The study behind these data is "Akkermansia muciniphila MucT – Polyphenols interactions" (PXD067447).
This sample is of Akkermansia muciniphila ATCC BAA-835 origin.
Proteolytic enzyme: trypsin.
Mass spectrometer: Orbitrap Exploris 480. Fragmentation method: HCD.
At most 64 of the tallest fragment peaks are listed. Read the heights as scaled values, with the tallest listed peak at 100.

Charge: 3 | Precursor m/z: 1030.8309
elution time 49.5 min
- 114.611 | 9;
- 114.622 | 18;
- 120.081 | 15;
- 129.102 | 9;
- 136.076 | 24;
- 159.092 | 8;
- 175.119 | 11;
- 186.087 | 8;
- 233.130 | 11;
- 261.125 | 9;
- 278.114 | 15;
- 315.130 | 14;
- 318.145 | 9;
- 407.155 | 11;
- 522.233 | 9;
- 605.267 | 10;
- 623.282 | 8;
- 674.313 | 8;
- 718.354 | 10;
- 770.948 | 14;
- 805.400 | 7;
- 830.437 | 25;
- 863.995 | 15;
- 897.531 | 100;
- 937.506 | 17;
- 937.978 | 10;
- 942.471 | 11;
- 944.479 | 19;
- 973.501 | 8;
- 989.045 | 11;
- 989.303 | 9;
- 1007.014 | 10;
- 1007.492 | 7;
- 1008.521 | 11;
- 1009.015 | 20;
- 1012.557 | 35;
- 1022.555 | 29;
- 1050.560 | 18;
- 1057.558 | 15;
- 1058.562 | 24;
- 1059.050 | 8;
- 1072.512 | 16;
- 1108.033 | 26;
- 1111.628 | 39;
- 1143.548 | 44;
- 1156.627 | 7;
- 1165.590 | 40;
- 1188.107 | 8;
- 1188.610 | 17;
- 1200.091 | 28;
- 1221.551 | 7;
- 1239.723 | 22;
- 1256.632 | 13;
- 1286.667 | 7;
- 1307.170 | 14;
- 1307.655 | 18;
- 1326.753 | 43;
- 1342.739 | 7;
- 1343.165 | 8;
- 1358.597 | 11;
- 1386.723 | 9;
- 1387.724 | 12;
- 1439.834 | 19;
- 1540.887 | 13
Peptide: YNEATLLAAMEGAGKLVHDEELAAAMSER (high)
PTMs: none
Theoretical neutral mass: 3089.4798 Da
Mass error: -2.9 ppm
Bonds covered: 13 of 28
Protein match: DNA topoisomerase (Amuc_0898, B2UQJ6)
Position in protein: 500-528
Taxon: Akkermansia muciniphila
Precursor neutral mass: 3089.471 Da
Annotated peaks: y22++ at 1143.548 | y23++ at 1200.091 | y21++ at 1108.033 | immonium Y at 136.076 | y20++ at 1072.512 | b2 at 278.114 | y25++ at 1307.170 | NEA internal at 315.130 | y24++ at 1256.632 | y18++ at 942.471 | y12 at 1358.597 | y1 at 175.119 | b3 at 407.155 | y4 at 522.233 | GAG internal at 186.087 | b6-H2O at 674.313 | y11 at 1221.551 | b7 at 805.400
Likely also present: TSFWTLSKVDPWVNLLR, 2+, precursor 1031.56. Ions: b5 at 623.282 | y7 at 897.531 | y8 at 1012.557 | b9 at 1050.560 | y9 at 1111.628 | b10 at 1165.590 | y10 at 1239.723 | y11 at 1326.753 | y12 at 1439.834 | y13 at 1540.887